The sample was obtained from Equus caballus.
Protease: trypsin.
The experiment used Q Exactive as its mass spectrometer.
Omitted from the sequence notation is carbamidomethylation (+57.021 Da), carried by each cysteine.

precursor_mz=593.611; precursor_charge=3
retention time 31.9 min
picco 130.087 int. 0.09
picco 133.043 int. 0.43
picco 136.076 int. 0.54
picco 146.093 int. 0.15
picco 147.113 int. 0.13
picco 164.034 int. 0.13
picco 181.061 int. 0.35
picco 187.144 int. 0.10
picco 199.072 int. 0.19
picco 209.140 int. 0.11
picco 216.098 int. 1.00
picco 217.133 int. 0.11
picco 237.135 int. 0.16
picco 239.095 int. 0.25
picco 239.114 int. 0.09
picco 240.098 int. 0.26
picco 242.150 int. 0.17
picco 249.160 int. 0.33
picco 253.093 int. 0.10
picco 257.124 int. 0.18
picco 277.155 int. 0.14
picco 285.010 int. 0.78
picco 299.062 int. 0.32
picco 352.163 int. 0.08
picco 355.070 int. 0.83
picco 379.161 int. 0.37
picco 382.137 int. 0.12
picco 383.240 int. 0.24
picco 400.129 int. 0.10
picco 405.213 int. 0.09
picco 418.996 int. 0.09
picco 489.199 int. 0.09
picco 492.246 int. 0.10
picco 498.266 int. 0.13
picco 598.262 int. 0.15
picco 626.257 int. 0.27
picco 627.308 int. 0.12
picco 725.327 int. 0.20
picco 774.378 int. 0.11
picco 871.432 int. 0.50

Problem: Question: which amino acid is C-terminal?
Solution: Residue: lysine (K).

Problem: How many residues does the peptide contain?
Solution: Length: 14 residues.

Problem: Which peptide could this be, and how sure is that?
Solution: SQYLQQCPFEDHVK (near certain, 99%)

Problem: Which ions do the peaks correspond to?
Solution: 216.098: b2 | 136.076: immonium Y | 871.432: y7 | 133.043: immonium C(cam) | 379.161: b3 | 626.257: PFEDH internal | 383.240: y3 | 725.327: PFEDHV internal | 199.072: b2-NH3 | 147.113: y1 | 498.266: y4 | 627.308: y5 | 382.137: EDH internal | 774.378: y6 | 492.246: b4 | 405.213: QYL internal | 130.087: y1-NH3 | 489.199: PFED internal | 352.163: DHV internal

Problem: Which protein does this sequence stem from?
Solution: Albumin (ALB, P35747), residues 52 to 65.